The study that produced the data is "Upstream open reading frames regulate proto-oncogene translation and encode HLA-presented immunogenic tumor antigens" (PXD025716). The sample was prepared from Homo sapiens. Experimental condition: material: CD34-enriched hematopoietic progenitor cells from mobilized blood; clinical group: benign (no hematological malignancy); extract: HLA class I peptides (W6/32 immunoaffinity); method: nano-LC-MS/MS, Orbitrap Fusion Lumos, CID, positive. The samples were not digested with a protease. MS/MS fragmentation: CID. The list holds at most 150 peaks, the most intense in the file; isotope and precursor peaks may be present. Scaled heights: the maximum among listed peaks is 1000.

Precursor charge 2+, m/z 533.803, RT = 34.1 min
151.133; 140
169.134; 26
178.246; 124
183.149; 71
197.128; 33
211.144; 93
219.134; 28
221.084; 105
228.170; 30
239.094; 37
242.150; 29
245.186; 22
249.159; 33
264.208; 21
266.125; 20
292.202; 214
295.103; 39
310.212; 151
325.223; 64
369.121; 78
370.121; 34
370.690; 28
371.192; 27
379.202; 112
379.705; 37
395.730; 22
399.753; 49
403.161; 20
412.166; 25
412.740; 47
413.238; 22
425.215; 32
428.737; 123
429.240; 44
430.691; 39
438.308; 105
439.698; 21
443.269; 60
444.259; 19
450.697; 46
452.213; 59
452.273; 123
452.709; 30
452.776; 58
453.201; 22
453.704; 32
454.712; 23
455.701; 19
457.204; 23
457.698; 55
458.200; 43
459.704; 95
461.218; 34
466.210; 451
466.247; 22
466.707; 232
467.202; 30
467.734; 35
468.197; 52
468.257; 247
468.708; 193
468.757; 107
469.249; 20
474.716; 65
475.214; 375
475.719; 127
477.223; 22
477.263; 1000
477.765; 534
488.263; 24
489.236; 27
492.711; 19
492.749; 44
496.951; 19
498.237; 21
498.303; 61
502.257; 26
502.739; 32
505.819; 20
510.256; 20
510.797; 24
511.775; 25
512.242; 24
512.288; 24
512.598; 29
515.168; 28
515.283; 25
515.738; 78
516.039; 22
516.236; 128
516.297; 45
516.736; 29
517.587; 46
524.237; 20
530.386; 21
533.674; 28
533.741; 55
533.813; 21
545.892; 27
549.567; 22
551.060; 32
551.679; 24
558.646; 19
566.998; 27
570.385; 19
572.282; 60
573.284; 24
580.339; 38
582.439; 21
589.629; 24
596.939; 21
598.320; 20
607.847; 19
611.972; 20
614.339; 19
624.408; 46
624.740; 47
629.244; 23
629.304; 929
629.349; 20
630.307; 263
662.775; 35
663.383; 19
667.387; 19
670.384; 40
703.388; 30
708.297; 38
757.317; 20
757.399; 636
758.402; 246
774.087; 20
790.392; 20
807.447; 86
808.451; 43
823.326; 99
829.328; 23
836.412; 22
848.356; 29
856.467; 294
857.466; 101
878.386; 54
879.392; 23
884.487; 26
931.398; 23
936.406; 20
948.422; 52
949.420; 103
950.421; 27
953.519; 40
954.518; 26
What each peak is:
425.215 y_3
572.282 y_4
629.304 y_5
757.399 y_6
379.202 y_6(2+)
856.467 y_7
428.737 y_7(2+)
953.519 y_8
477.263 y_8(2+)
211.144 b_2
310.212 b_3
438.308 b_4
399.753 b_7(2+)
443.269 b_8(2+)
370.690 y_6-17(2+)
468.257 y_8-18(2+)
292.202 b_3-18
183.149 a_2
169.134 PV-28 internal
197.128 PV internal
228.170 VK internal
325.223 PVK internal
371.192 y_6-17(2+) isotope
379.705 y_6(2+) isotope
429.240 y_7(2+) isotope
468.757 y_8-18(2+) isotope
477.765 y_8(2+) isotope
573.284 y_4 isotope
630.307 y_5 isotope
758.402 y_6 isotope
857.466 y_7 isotope
954.518 y_8 isotope
Top candidate: LPVKGFRSY
Posterior probability: 90%
Modified residues: none
Elemental formula: C51H79N13O12
Matched intensity: 51%
Protein match: DNA topoisomerase 2-alpha (TOP2A, P11388)
Position in protein: 262-270
Neutral mass: 1065.591 Da
Order not shown by the fragments: none